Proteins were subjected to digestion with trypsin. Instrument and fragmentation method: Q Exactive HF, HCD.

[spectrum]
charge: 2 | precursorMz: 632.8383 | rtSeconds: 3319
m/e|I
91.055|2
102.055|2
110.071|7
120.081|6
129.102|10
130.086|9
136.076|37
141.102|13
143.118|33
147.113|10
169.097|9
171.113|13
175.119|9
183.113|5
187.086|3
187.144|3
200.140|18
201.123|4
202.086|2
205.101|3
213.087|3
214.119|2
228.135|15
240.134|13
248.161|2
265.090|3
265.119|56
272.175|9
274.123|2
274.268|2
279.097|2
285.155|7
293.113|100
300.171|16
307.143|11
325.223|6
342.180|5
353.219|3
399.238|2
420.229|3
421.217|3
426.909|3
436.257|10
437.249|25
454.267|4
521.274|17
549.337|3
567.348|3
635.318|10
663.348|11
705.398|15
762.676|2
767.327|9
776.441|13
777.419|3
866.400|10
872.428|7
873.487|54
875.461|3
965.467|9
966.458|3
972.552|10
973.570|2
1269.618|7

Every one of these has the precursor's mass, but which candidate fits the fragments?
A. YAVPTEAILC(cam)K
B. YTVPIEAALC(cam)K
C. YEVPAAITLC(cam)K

C
b and y ion matches: 3 for A, 4 for B and 10 for C.

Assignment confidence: 90%
Fragment ions: b2 (293.113), a2 (265.119), y8 (873.487), imm. Y (136.076), y8²⁺ (437.249), y4 (521.274), y6 (705.398), internal PAA (240.134), internal PA-CO (141.102), y7 (776.441), y2 (307.143), y1 (147.113), y1-H2O (129.102), y9 (972.552), y1-NH3 (130.086), internal PA (169.097), internal PAAIT (454.267), y3 (420.229), internal PAAI (353.219), internal PAAITL (567.348), imm. E (102.055), internal LC(cam) (274.123)